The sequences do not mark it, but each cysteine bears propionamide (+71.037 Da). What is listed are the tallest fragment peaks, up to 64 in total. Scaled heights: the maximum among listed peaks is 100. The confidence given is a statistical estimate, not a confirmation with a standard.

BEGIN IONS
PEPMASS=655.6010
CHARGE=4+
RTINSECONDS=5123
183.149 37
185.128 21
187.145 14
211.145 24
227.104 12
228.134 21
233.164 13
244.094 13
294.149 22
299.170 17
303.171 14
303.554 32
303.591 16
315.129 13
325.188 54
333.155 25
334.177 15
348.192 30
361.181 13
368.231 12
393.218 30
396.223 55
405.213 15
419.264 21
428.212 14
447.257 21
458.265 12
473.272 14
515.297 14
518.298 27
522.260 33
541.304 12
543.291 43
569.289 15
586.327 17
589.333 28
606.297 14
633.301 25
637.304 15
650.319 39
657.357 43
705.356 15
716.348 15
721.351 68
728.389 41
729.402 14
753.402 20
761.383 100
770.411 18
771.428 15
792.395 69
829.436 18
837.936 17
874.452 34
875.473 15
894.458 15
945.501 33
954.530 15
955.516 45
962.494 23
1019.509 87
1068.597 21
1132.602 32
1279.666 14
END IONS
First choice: LAYVAAGDLAPINAFIGGLAAQEVM(ox)K
Probability correct: 0.99
Error: -1.1 ppm | Bonds covered: 18 of 25 | Taxon: Bos taurus | Neutral mass: 2618.375 Da
Matched peaks: 761.383 (b8) | 1019.509 (y10) | 792.395 (y7) | 721.351 (y6) | 396.223 (internal APIN) | 325.188 (internal PIN) | 955.516 (y10-CH4SO) | 543.291 (internal PINAF) | 657.357 (y6-CH4SO) | 728.389 (y7-CH4SO) | 650.319 (y5) | 183.149 (internal PI-CO) | 874.452 (b9) | 522.260 (y4) | 945.501 (b10) | 1132.602 (y11) | 348.192 (b3) | 393.218 (y3) | 589.333 (b6) | 518.298 (b5) | 633.301 (y5-NH3) | 333.155 (internal NAF) | 211.145 (internal PI) | 962.494 (y9) | 294.149 (y2) | 1068.597 (y11-CH4SO) | 228.134 (internal IN) | 447.257 (b4) | 419.264 (a4) | 185.128 (b2) | 829.436 (y16-NH3++) | 837.936 (y16++) | 299.170 (internal INA) | 334.177 (internal AYV) | 405.213 (internal AYVA) | 1279.666 (y12) | 428.212 (internal AQEV) | 244.094 (internal AGD) | 315.129 (internal AAGD) | 361.181 (y6++)

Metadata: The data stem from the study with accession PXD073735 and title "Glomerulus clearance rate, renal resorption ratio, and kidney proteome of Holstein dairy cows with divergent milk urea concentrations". Sampled organism(s): Bos taurus. Recorded for this sample: strain: German Holstein; material: kidney cortex and medulla; medium: total mixed ration, 15% crude protein. Enzyme used for proteolysis: trypsin. Data were collected on Q Exactive HF.